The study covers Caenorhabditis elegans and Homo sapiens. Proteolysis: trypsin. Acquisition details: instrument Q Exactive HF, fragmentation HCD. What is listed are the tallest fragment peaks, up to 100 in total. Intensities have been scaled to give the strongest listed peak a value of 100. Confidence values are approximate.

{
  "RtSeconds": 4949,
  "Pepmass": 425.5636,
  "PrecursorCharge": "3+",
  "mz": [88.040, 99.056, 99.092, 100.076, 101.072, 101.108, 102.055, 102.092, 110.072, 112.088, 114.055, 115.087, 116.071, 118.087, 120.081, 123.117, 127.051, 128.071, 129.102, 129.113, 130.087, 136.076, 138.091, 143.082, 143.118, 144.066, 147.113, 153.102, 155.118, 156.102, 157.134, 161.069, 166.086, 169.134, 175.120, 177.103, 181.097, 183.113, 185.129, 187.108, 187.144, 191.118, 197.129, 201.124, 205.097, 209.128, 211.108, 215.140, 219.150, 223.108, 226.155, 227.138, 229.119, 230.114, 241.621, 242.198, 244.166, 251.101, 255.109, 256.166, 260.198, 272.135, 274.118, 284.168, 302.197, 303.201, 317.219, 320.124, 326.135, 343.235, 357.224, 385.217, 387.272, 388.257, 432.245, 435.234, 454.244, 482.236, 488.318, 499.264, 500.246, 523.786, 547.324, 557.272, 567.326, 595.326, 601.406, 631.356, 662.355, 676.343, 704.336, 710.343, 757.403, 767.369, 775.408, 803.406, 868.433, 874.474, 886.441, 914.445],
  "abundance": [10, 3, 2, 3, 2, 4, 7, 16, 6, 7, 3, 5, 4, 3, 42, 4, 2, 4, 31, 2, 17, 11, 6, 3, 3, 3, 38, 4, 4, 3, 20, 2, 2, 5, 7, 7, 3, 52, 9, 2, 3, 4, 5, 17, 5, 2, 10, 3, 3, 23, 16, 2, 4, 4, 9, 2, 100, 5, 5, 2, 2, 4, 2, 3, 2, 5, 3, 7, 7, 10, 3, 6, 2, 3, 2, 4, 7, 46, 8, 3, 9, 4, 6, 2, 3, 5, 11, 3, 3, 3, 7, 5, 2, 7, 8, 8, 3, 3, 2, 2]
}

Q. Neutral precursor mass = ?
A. Using (m/z − 1.00728) × 3, the mass is 1273.669 Da.

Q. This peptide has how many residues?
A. Peptide length = 11 residues.

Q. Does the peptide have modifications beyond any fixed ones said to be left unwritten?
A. No.

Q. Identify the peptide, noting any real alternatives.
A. EVDRIDGFVPK
Confidence: near certain
Runners-up: none found

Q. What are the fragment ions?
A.
88.040 imm(D)
101.108 imm(K)
102.055 a1
112.088 imm(R-17)
120.081 imm(F)
129.102 y1-18
129.113 imm(R)
130.087 y1-17
147.113 y1
169.134 int(VP-28)
177.103 int(GF-28)
197.129 int(VP)
201.124 a2
205.097 int(GF)
211.108 b2-18
226.155 y2-18
227.138 y2-17
229.119 b2
241.621 b4-18^2+
244.166 y2
272.135 int(DR)
320.124 int(DGF)
326.135 b3-18
343.235 y3
385.217 int(DRI)
482.236 b4-18
500.246 b4
523.786 y9^2+
547.324 y5
595.326 b5-18
662.355 y6
710.343 b6-18
767.369 b7-18
914.445 b8-18

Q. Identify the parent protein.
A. Glutaredoxin 3 (glrx-3, H2KZJ5, Caenorhabditis elegans), residues 85 to 95.